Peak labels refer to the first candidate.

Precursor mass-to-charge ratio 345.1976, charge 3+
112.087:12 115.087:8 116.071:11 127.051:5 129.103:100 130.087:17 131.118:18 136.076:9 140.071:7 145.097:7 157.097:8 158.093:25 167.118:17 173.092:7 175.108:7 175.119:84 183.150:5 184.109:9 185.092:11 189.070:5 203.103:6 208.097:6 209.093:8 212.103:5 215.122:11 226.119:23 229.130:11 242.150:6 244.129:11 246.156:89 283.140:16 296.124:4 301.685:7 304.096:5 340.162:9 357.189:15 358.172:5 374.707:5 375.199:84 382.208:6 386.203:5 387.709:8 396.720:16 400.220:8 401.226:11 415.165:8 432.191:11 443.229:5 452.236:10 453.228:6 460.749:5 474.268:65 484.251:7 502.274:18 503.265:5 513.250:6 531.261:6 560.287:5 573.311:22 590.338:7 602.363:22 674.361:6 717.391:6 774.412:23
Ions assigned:
| m/z | ion |
|---|---|
| 175.119 | y1+ +R |
| 590.338 | y5+ |
| 396.720 | y7++ +TT |
| 460.749 | y8++ +Q |
| 242.150 | b2+ +LQ |
| 158.093 | y1-NH3+ |
| 401.226 | y3-NH3+ |
| 502.274 | y4-NH3+ |
| 573.311 | y5-NH3+ |
| 674.361 | y6-NH3+ |
| 452.236 | y8-NH3++ |
| 112.087 | Imm-R-NH3 |
Proposed peptides: {"LQTTATSRR": "99%"}
PTMs: none | Chemical formula: C41H76N16O15 | Precursor error: +3.2 ppm | Explained intensity: 22% | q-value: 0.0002 | Species: Mus musculus
Probable co-eluting peptide: KMGDKVEAR, charge 3, m/z 345.19; its peaks: y2+ 246.156, y3+ 375.199, b4+ 432.191, y4+ 474.268, b5+ 560.287, y5+ 602.363, y6+ 717.391, y7+ 774.412

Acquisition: Taxonomy: Mus musculus. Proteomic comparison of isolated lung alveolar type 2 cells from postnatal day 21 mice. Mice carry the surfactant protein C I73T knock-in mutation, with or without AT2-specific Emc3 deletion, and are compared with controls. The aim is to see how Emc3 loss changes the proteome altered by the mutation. The sample: strain: C57BL/6J; material: isolated lung alveolar type 2 cells; genotype: Sftpc I73T knock-in with Emc3 deletion in AT2 cells (I73T/CreERT;Emc3 flox/flox). Digestion of the proteins employed trypsin. The instrument was Q Exactive HF, and the fragmentation method was HCD.